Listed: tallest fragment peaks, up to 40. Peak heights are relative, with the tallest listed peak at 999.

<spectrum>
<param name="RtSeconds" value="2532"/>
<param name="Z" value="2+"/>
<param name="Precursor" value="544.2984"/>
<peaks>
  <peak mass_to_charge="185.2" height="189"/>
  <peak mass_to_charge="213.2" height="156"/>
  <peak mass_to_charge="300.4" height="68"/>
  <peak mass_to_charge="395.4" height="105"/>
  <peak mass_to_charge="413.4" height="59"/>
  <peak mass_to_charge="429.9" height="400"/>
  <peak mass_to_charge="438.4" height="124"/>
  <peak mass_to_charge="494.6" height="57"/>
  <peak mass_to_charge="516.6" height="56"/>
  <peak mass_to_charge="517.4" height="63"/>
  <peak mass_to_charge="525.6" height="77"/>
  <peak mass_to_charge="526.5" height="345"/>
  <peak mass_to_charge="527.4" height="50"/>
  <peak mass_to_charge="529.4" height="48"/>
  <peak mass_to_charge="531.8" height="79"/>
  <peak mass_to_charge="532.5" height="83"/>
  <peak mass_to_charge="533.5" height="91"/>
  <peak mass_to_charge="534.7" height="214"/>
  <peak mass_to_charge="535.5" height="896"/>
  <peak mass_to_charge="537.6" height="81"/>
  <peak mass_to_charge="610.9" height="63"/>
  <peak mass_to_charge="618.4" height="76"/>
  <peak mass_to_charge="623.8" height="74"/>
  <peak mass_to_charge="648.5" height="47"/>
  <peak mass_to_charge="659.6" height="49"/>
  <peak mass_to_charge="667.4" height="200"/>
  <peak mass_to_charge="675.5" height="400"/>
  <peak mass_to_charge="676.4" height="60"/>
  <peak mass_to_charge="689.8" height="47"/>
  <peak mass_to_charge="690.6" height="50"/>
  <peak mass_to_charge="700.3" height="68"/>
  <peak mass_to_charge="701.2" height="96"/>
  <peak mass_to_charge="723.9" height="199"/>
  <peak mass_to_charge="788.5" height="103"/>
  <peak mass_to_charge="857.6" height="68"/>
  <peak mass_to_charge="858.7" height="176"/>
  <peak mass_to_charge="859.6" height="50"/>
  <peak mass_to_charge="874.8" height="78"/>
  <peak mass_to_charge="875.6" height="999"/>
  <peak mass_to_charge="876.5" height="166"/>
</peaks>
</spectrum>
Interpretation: LVSLGTC[Carbamidomethyl]FGK[Label:13C(6)] (confident, 99%)
Modifications: carbamidomethylation on C7 and a heavy SILAC label on K10; Mass error: -1.5 ppm; Matched intensity: 56%; Cleavages seen: 5 of 9; From protein: 60S ribosome subunit biogenesis protein NIP7 homolog (NIP7, Q9Y221); Measured neutral mass: 1086.582 Da; Stretches of unproven order: L1-V2, C7-K10
Matched peaks:
517.4  y4
618.4  y5
675.5  y6
788.5  y7
875.6  y8
438.4  y8 2+
213.2  b2
300.4  b3
413.4  b4
857.6  y8-H2O
395.4  b4-H2O
185.2  a2
535.5  prec-H2O 2+
676.4  y6 M+1
876.5  y8 M+1

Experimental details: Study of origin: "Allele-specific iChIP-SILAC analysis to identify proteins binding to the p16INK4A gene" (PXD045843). Sample origin: Homo sapiens. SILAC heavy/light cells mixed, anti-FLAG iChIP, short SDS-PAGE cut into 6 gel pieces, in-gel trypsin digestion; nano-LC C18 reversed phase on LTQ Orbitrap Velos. The proteins had been digested by trypsin. Instrument: LTQ Orbitrap Velos, CID. Fragments were measured at unit resolution, so match them within 0.5 m/z.